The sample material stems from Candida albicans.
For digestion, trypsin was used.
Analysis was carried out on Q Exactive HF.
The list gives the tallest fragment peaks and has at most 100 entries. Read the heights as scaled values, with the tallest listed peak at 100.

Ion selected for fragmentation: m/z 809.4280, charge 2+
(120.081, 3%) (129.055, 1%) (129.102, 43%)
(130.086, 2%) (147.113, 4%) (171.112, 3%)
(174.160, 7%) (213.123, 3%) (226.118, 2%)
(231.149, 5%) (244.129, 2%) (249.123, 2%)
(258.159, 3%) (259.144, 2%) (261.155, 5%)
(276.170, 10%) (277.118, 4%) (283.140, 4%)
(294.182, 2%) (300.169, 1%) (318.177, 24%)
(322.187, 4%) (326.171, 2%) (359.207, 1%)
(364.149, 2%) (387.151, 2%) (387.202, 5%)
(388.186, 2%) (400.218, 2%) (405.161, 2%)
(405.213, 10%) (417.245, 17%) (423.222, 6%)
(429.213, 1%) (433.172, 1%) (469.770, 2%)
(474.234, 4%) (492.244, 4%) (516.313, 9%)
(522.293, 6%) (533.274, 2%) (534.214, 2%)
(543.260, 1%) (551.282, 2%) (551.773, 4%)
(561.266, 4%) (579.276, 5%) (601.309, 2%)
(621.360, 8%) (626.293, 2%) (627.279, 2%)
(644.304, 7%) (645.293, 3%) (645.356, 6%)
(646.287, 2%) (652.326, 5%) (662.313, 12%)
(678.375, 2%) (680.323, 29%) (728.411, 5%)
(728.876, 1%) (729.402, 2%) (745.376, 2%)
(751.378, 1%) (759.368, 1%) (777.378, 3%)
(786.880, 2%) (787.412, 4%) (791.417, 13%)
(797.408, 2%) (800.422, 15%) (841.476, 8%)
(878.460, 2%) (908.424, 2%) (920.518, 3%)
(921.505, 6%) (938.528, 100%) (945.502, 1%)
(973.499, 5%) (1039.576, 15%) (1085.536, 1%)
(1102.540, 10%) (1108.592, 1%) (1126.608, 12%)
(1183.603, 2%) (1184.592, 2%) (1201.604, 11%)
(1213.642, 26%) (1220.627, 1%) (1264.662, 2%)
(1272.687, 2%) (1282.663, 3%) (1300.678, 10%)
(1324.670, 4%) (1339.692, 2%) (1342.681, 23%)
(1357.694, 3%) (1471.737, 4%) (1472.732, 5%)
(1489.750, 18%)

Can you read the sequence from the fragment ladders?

The precursor has m/z 809.4280 and charge 2+, which gives a neutral mass of 1616.841 Da.

y series from the C-terminal end, starting value H2O + H+ (19.018):
y1 147.113: +128.095 = K
y2 261.155: +114.042 = N
y3 318.177: +57.022 = G
y4 417.245: +99.068 = V
y5 516.313: +99.068 = V
y6 645.356: +129.043 = E
y8 841.476: +196.120 = a gap (could be P + V, in either order)
y9 938.528: +97.052 = P
y10 1039.576: +101.048 = T
y11 1126.608: +87.032 = S
y12 1213.642: +87.034 = S
y13 1342.681: +129.039 = E
y14 1489.750: +147.069 = F
From the last y ion to the intact peptide (MH+): 128.10 = K

Beginning at a proton (1.007), read the b ions from the N-terminus:
b2 276.170: +275.163 = a gap (could be F + K, in either order)
b3 405.213: +129.043 = E
b4 492.244: +87.031 = S
b5 579.276: +87.032 = S
b6 680.323: +101.047 = T
b7 777.378: +97.055 = P
b9 973.499: +196.121 = a gap (could be P + V, in either order)
b10 1102.540: +129.041 = E
b11 1201.604: +99.064 = V
b12 1300.678: +99.074 = V
b13 1357.694: +57.016 = G
b14 1471.737: +114.043 = N
Final b -> MH+ less water: 128.10 = K

From these steps alone: KFESSTP[gap 196.121]EVVGNK.

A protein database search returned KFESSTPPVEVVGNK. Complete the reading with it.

196.121: PV, 196.121 by calculation
Calculated mass 1616.841 Da; observed 1616.841 Da.

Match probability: 0.99
What each peak is: 120.081 = immonium F, 129.102 = y1-H2O, 130.086 = y1-NH3, 147.113 = y1, 244.129 = y2-NH3, 249.123 = int(FE-CO), 258.159 = b2-H2O, 259.144 = b2-NH3, 261.155 = y2, 276.170 = b2, 277.118 = int(FE), 294.182 = int(PPV), 300.169 = y3-H2O, 318.177 = y3, 326.171 = int(PVE), 364.149 = int(FES), 387.202 = b3-H2O, 388.186 = b3-NH3, 400.218 = y4-NH3, 405.161 = int(ESST), 405.213 = b3, 417.245 = y4, 423.222 = int(PPVE), 469.770 = y9²⁺, 474.234 = b4-H2O, 492.244 = b4, 516.313 = y5, 522.293 = int(PPVEV), 543.260 = b10-NH3²⁺, 551.282 = a5, 551.773 = b10²⁺, 561.266 = b5-H2O, 579.276 = b5, 601.309 = b11²⁺, 621.360 = int(PPVEVV), 645.356 = y6, 652.326 = a6, 662.313 = b6-H2O, 680.323 = b6, 745.376 = y14²⁺, 759.368 = b7-H2O, 777.378 = b7, 800.422 = prec-H2O²⁺, 841.476 = y8, 920.518 = y9-H2O, 921.505 = y9-NH3, 938.528 = y9, 945.502 = a9, 973.499 = b9, 1039.576 = y10, 1102.540 = b10, 1108.592 = y11-H2O, 1126.608 = y11, 1183.603 = b11-H2O, 1201.604 = b11, 1213.642 = y12, 1272.687 = a12, 1282.663 = b12-H2O, 1300.678 = b12, 1324.670 = y13-H2O, 1339.692 = b13-H2O, 1342.681 = y13, 1357.694 = b13, 1471.737 = b14, 1472.732 = y14-NH3, 1489.750 = y14